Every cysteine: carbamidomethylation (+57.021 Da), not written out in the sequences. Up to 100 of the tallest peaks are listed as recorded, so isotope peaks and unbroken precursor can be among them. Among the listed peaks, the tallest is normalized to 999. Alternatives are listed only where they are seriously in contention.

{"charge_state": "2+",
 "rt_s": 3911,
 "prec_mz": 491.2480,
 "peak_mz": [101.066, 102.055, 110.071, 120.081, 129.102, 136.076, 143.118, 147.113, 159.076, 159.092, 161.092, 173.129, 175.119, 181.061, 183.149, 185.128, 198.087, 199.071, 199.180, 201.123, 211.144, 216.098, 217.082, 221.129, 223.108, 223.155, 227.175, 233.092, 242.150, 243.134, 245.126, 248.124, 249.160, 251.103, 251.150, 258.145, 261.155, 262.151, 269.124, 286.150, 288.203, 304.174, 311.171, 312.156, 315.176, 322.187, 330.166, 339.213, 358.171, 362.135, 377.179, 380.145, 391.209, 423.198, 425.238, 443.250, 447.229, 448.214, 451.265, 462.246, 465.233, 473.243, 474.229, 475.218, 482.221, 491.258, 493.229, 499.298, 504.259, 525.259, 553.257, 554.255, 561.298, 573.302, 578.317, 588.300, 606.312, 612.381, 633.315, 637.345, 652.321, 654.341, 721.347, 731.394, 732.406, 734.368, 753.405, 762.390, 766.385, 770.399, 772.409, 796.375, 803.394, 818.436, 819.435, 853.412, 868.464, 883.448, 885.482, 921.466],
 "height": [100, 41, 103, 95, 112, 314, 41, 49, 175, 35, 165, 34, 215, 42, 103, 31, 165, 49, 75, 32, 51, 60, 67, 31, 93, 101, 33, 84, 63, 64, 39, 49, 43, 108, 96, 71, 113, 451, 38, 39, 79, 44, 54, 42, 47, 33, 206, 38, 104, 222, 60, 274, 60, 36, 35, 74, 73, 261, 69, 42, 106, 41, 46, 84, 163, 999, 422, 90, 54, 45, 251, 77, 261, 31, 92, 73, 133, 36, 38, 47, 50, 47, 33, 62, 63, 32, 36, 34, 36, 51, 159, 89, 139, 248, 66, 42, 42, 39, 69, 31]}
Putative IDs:
  YSELIQSAA: 99%
Chemical formula: C43H68N10O16
Monoisotopic mass: 980.4815 Da
Error: -0.0 ppm
Matched intensity: 29%
Bond coverage: 6 of 8
Source protein: Oligomycin sensitivity conferral protein (g.11618, A0A1B6EK86)
Location: 201-209
Measured neutral mass: 980.481 Da
Peak labels: 102.055 [immonium E], 136.076 [immonium Y], 161.092 [y2], 223.108 [a2], 233.092 [b2-H2O], 248.124 [y3], 251.103 [b2], 312.156 [SEL-H2O internal], 330.166 [SEL internal], 358.171 [y4-H2O], 362.135 [b3-H2O], 380.145 [b3], 443.250 [SELI internal], 465.233 [a4], 475.218 [b4-H2O], 493.229 [b4], 578.317 [a5], 588.300 [b5-H2O], 606.312 [b5], 731.394 [y7], 734.368 [b6], 803.394 [b7-H2O]
Further peaks fit a co-eluting peptide: HIACAVSGLIADSR [z=3] - 175.119 [y1], 251.150 [b2], 262.151 [y2], 322.187 [b3], 377.179 [y3], 448.214 [y4], 482.221 [b4], 553.257 [b5], 561.298 [y5], 652.321 [b6], 796.375 [b8], 818.436 [y8]

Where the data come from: Recorded for this sample: organism: Cuerna striata; material: spermatostyles (pooled from several males); extract: SDS-PAGE gel slice, in-gel tryptic digest; fraction: gel slice 3. The sample was digested using trypsin. Source instrument: Orbitrap Fusion Lumos.